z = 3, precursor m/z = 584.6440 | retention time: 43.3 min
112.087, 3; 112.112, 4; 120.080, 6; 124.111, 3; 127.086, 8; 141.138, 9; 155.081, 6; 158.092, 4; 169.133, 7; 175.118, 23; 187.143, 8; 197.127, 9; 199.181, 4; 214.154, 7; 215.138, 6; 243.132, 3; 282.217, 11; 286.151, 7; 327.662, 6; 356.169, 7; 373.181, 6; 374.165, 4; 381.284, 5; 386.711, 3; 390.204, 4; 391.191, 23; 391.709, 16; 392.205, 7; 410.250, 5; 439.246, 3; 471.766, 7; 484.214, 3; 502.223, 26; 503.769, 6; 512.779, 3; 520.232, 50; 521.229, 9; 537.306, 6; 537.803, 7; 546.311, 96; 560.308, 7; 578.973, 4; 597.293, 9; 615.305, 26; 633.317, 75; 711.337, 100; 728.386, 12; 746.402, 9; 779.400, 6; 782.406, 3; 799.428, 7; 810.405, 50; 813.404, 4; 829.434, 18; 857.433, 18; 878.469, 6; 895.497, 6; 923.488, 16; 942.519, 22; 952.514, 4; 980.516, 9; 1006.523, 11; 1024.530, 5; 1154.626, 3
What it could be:
- GPVREGDVLT(-18.01)LLESER 0.85
Mods: dehydration on T10
Molecular formula: C75H126N22O26
Calculated mass: 1750.9214 Da
Precursor error: -6.4 ppm
Matched intensity: 67%
Backbone bonds with an ion: 10 of 15
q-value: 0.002
From protein: Small ribosomal subunit protein eS28 (RPS28, P62857)
Position in protein: 48-63
Species: Homo sapiens
Assigned peaks: 112.087 = imm R-NH3, 127.086 = a2, 155.081 = b2, 158.092 = y1-NH3, 169.133 = int(PV-CO), 175.118 = y1, 197.127 = int(PV), 215.138 = int(LE-CO), 243.132 = int(LE), 286.151 = y2-H2O, 356.169 = b7++, 373.181 = y3-H2O, 374.165 = y3-NH3, 391.191 = y3, 410.250 = b4, 471.766 = y8++, 502.223 = y4-H2O, 503.769 = b10++, 512.779 = y9-NH3++, 520.232 = y4, 560.308 = b11++, 578.973 = precursor-NH3+++, 615.305 = y5-H2O, 633.317 = y5, 711.337 = b7, 728.386 = y6-H2O, 746.402 = y6, 782.406 = a8, 799.428 = y14++, 810.405 = b8, 829.434 = y7, 895.497 = a9, 923.488 = b9, 942.519 = y8, 1006.523 = b10

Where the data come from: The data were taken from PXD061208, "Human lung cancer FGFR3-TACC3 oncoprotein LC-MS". organism=Homo sapiens. Experimental condition: strain: A549; material: cell lysate immunoprecipitate; extract: anti-FLAG immunoprecipitation. Proteolytic enzyme: trypsin. MS2 spectra: HCD, acquired on Orbitrap Exploris 480.